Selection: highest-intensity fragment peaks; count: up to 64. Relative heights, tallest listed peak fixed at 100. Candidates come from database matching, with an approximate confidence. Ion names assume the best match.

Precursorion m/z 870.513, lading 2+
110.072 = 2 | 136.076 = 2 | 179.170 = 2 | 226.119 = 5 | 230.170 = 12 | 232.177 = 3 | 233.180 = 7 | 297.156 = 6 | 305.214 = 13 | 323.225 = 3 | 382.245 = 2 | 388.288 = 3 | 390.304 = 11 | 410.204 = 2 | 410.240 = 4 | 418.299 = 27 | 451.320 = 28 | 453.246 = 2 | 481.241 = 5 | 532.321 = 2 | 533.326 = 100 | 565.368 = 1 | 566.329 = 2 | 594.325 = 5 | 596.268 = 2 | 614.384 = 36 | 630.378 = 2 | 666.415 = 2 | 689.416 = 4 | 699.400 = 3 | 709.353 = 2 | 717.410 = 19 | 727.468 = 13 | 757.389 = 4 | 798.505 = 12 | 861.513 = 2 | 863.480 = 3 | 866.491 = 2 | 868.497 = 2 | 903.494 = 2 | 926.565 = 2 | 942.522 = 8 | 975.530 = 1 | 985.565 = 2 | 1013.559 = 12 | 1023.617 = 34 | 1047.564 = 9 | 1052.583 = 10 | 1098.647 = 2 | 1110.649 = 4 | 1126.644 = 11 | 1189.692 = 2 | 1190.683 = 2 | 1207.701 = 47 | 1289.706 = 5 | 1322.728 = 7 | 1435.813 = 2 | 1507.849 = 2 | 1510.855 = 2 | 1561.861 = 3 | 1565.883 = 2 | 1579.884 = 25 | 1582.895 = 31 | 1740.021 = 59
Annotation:
451.320,y1
614.384,y2
727.468,y3
798.505,y4
926.565,y5
1023.617,y6
1110.649,y7
1207.701,y8
1322.728,y9
418.299,b1
533.326,b2
630.378,b3
717.410,b4
942.522,b6
1013.559,b7
1126.644,b8
1289.706,b9
1189.692,y8-H2O
1190.683,y8-NH3
699.400,b4-H2O
390.304,a1
689.416,a4
985.565,a7
1098.647,a8
861.513,precursor-H2O 2+
1740.021,precursor
226.119,int(PQ)
297.156,int(PQA)
410.204,int(PSPQ)
410.240,int(PQAI)
481.241,int(PSPQA)
594.325,int(PSPQAI)
136.076,imm(Y)
305.214,intact tag
Peptide call: (tmtpro)-LDPSPQAIYK(tmtpro)
Conf.: near certain, 99%
Modified residues: a TMTpro tag on the N-terminus and a TMTpro tag on K10
Formula: C68[13C]14H132N14[15N]4O22
Taxon: Python bivittatus
Measured neutral mass: 1739.011 Da
Stretches of unproven order: none

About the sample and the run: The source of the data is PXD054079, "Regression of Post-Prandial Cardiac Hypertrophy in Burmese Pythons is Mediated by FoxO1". Taxon: Python bivittatus. Recorded for this sample: material: heart ventricle tissue; mixed: pooled feeding timepoints (TMT multiplex). Digestion was done with trypsin. Source instrument: Q Exactive HF-X. Peaks come from MaxQuant's processed lists, in which most multiply charged fragments are given as 1+.